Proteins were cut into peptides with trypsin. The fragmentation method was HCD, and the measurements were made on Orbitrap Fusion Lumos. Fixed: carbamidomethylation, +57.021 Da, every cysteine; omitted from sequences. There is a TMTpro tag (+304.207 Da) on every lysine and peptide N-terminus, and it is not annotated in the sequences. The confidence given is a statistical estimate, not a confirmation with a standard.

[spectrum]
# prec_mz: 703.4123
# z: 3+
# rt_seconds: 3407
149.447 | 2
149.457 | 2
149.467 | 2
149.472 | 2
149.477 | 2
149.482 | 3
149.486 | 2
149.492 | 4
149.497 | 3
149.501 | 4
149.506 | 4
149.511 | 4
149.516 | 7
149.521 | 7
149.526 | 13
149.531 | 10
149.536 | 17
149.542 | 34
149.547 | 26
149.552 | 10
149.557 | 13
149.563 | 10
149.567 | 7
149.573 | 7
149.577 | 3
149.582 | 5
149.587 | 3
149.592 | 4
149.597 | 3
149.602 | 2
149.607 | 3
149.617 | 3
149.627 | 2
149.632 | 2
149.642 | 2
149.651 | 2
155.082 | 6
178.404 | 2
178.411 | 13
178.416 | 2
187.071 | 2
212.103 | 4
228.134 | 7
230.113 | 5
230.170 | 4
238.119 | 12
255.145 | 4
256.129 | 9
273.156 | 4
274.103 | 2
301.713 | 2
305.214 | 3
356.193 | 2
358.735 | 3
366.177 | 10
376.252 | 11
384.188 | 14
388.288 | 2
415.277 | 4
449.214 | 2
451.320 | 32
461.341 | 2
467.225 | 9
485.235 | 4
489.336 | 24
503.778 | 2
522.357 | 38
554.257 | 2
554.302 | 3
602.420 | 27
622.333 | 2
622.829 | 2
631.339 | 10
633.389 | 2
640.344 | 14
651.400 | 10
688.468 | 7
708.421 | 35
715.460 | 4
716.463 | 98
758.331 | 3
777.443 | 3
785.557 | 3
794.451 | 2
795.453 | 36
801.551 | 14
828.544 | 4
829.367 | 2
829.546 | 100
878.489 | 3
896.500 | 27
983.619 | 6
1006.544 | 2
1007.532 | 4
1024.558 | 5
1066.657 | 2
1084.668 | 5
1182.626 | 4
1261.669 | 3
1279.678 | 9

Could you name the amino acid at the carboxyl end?
Lysine (K)

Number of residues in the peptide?
15 residues in total.

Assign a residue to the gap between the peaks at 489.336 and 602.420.
With a residue mass of 113.084, leucine or isoleucine (L/I) matches the gap of 113.084.

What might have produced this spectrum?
{"ALLNLPGTQTSGEAK": 0.99}

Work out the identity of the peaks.
829.55 b5
716.46 b4
522.36 y2
795.45 y5
708.42 y4
451.32 y1
896.50 y6
602.42 b3
489.34 b2
640.34 y10++
384.19 internal PGTQ
801.55 a5
238.12 internal PGT-H2O
376.25 b1
651.40 y3
631.34 y10-H2O++
256.13 internal PGT
1279.68 y10
688.47 a4
228.13 internal LN
155.08 internal PG
983.62 b7
1084.67 b8
1024.56 y7
230.11 internal TQ
212.10 internal TQ-H2O
485.24 internal PGTQT
1007.53 y7-NH3
1182.63 y9
1261.67 y10-H2O
305.21 tag ion
554.30 y8-H2O++
777.44 y5-H2O
878.49 y6-H2O
1006.54 y7-H2O
503.78 y7-H2O++
461.34 a2
187.07 internal GE
274.10 internal SGE
1066.66 b8-H2O
633.39 y3-H2O

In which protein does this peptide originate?
Target of EGR1 protein 1 (TOE1, Q96GM8), residues 348 to 362.

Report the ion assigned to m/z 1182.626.
Assignment for m/z 1182.626: y9, i.e. the last 9 residues (GTQTSGEAK), charge 1+.

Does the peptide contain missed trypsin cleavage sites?
None.